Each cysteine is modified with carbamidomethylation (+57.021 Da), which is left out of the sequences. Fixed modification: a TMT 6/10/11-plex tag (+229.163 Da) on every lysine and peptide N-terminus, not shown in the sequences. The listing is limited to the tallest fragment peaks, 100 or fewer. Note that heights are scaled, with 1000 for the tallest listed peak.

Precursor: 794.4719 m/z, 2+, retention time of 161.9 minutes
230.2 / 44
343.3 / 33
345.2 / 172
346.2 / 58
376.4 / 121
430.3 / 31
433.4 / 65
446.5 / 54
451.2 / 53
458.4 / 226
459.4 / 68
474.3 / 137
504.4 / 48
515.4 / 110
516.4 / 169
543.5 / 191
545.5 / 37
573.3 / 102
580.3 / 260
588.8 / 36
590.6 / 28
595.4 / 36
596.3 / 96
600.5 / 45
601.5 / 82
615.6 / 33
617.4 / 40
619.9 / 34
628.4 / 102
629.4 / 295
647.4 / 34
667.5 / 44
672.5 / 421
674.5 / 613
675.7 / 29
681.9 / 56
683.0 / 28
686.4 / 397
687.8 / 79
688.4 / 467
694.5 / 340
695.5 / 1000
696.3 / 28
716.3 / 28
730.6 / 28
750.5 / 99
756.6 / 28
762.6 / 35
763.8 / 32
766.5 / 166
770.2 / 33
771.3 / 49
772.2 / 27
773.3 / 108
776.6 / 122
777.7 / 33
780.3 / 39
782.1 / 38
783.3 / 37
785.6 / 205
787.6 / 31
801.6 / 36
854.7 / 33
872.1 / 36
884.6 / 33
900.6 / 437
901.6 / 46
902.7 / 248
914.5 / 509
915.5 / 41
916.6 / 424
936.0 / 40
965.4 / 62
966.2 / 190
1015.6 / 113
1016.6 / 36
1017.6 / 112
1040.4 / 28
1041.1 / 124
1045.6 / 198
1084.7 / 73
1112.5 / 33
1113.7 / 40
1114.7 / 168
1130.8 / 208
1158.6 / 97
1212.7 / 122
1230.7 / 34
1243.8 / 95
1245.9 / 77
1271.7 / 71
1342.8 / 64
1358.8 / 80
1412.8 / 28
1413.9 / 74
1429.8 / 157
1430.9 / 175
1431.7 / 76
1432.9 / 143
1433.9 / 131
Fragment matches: y1 = 376.4, y2 = 504.4, y3 = 617.4, y4 = 674.5, y6 = 902.7, y7 = 1017.6, y8 = 1130.8, b1 = 343.3, b2 = 458.4, b4 = 686.4, b6 = 914.5, b8 = 1084.7, b9 = 1212.7, y3-NH3 = 600.5, y6-H2O = 884.6, y8-NH3 = 1113.7, a2 = 430.3, a3 = 543.5, precursor-H2O^2+ = 785.6, b2 M+1 = 459.4, y4 M+1 = 675.7, b6 M+1 = 915.5
Peptide matches:
* LDLDIDGLQK 99%
Modifications: only the fixed ones | Precursor error: +0.5 ppm | Matched intensity: 28% | Bonds covered: 8 of 9 | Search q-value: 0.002 | Protein match: Centriolar coiled-coil protein of 110 kDa (CCP110, O43303) | Position in protein: 588-597 | Organism: Homo sapiens | Observed mass: 1586.929 Da

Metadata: This sample is of Homo sapiens origin. Recorded for this sample: run type: fraction series; strain: Jurkat; material: cells; health: T-cell acute lymphoblastic leukemia cell line; time: 4 hours; tmt channels: vehicle (DMSO) x3, ALV1 1 µM, ALV2 1 µM; fraction: 20. Protease for the digest: trypsin. Spectra from Orbitrap Fusion Lumos, fragmentation method CID. Fragment m/z values are accurate only to about 0.5.